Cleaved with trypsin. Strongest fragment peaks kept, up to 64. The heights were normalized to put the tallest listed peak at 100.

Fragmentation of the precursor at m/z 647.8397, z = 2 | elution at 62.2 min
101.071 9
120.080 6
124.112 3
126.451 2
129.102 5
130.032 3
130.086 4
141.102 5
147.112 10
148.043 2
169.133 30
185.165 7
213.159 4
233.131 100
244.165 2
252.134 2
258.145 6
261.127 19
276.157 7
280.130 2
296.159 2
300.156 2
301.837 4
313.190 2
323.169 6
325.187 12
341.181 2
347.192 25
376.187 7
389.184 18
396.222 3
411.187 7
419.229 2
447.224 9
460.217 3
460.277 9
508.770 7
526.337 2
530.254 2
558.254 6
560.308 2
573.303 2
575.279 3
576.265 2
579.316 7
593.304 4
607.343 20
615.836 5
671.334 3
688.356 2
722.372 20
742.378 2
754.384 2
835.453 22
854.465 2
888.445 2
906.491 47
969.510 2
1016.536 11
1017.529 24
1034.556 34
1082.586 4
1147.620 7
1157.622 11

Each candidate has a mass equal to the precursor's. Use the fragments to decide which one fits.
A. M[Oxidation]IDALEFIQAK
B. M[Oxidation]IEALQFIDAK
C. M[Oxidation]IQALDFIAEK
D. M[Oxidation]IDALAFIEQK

Choice C (M[Oxidation]IQALDFIAEK).

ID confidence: 99%
What each peak is:
101.071: Imm-Q
120.080: Imm-F
129.102: y(1)-18
130.086: y(1)-17
147.112: y(1)
233.131: a(2)
258.145: y(2)-18
261.127: b(2)
276.157: y(2)
300.156: internal-ALD
325.187: b(3)-64
347.192: y(3)
376.187: internal-LDF
389.184: b(3)
396.222: b(4)-64
447.224: internal-ALDF
460.217: b(4)
460.277: y(4)
508.770: y(9)-18^2
573.303: b(5)
607.343: y(5)
615.836: precursor-64^2
722.372: y(6)
835.453: y(7)
906.491: y(8)
1016.536: y(9)-18
1017.529: y(9)-17
1034.556: y(9)
1147.620: y(10)